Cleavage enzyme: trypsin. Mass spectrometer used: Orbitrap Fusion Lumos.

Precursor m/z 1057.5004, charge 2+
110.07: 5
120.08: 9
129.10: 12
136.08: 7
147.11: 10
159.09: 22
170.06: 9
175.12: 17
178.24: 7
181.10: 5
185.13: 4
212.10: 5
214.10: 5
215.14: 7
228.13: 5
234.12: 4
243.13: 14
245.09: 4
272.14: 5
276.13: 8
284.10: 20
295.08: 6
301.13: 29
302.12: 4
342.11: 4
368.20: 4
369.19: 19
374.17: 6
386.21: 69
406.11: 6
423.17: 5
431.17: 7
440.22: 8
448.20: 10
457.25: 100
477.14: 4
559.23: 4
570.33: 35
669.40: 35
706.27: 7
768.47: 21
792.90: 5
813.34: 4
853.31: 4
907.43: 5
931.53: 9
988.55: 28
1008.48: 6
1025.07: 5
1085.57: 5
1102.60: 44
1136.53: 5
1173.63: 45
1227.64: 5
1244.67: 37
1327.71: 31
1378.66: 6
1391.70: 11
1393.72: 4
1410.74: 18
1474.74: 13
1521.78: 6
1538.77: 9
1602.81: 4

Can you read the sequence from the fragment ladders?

Precursor m/z 1057.5004, charge 2+, neutral mass 2112.986 Da.

In the y series, reading runs from the C-terminus and begins at water plus a proton (19.018):
y1 175.12: +156.10 = R
y3 386.21: +211.09 = a gap (could be N + P, in either order)
y4 457.25: +71.04 = A
y5 570.33: +113.08 = L/I
y6 669.40: +99.07 = V
y7 768.47: +99.07 = V
y8 931.53: +163.06 = Y
y9 988.55: +57.02 = G
y10 1102.60: +114.05 = N
y11 1173.63: +71.03 = A
y12 1244.67: +71.04 = A
y13 1391.70: +147.03 = M(+15.99)
Taking the last y ion from MH+ leaves 722.29 = a gap, not read here

b ions in order from the N-terminus, measured from a proton (1.007):
b2 301.13: +300.12 = a gap (could be H + Y, or N + W, in either order)
b3 448.20: +147.07 = F

The complement of y 1391.70 lies 275.10 from b 448.20: a gap (could be M(+15.99) + Q, in either order)

So far the sequence reads {300.12}F{275.10}M(+15.99)AANGYVVLA{211.09}R, with masses in place of the unread parts. L is written for L/I.

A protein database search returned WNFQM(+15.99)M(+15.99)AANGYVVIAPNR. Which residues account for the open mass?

WN weighs 300.122, for the gap of 300.12.
QM(+15.99) weighs 275.094, for the gap of 275.10.
PN weighs 211.096, for the gap of 211.09.
The peptide's calculated mass is 2112.987 Da.

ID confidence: 0.99
What each peak is:
175.12 → y_1
386.21 → y_3
457.25 → y_4
570.33 → y_5
669.40 → y_6
768.47 → y_7
931.53 → y_8
988.55 → y_9
1102.60 → y_10
1173.63 → y_11
1244.67 → y_12
1391.70 → y_13
907.43 → y_16++
301.13 → b_2
448.20 → b_3
272.14 → y_2-NH3
368.20 → y_3-H2O
369.19 → y_3-NH3
440.22 → y_4-NH3
1085.57 → y_10-NH3
1227.64 → y_12-NH3
1327.71 → y_13-CH4SO
1474.74 → y_14-CH4SO
1602.81 → y_15-CH4SO
284.10 → b_2-NH3
431.17 → b_3-NH3
559.23 → b_4-NH3
706.27 → b_5-NH3
185.13 → internal IA
212.10 → internal PN
276.13 → internal FQ
295.08 → internal M(+15.99)M(+15.99)
423.17 → internal FQM(+15.99)
120.08 → F immonium
136.08 → Y immonium
159.09 → W immonium